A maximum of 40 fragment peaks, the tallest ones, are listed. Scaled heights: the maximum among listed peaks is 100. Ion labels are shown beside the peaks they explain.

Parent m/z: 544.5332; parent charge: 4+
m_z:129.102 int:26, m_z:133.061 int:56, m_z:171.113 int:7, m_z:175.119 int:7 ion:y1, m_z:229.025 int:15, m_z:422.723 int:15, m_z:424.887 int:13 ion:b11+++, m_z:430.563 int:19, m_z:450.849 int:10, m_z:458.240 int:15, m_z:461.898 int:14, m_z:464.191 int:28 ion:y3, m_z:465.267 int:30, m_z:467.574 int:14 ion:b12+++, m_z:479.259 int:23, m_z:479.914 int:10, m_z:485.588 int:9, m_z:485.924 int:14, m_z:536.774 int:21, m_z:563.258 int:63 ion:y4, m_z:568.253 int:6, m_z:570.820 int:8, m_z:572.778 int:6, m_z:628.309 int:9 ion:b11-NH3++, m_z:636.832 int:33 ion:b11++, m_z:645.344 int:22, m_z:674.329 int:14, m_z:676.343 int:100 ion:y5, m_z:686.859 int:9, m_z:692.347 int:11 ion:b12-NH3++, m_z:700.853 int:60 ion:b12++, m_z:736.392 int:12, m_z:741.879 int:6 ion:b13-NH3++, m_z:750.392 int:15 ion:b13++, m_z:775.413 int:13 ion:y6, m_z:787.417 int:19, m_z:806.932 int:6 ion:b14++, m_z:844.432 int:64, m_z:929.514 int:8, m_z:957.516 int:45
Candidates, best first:
1. KQTGEKGRIC(cam)NQVLVC(cam)ER - probable
Modified residues: carbamidomethylation on C10 and carbamidomethylation on C16
Formula: C88H155N31O29S2
Calculated mass: 2174.1048 Da
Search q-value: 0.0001
Protein: Succinate--CoA ligase [ADP-forming] subunit beta, mitochondrial (SUCLA2, Q9P2R7)
Observed mass: 2174.104 Da
Further peaks fit a co-eluting peptide: KKC(cam)AADLGLN, 2+, precursor 545.29. Ions: y1 133.061, b6 674.329, b7 787.417, b8 844.432, b9 957.516

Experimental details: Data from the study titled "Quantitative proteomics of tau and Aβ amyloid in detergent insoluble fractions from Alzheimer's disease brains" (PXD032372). Sample: Homo sapiens. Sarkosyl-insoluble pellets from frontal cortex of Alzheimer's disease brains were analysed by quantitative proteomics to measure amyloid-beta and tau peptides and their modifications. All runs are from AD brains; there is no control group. Recorded for this sample: material: frontal cortex; clinical group: Alzheimer's disease. Digestion was done with Lys-N. The instrument was Orbitrap Eclipse, and the fragmentation method was HCD.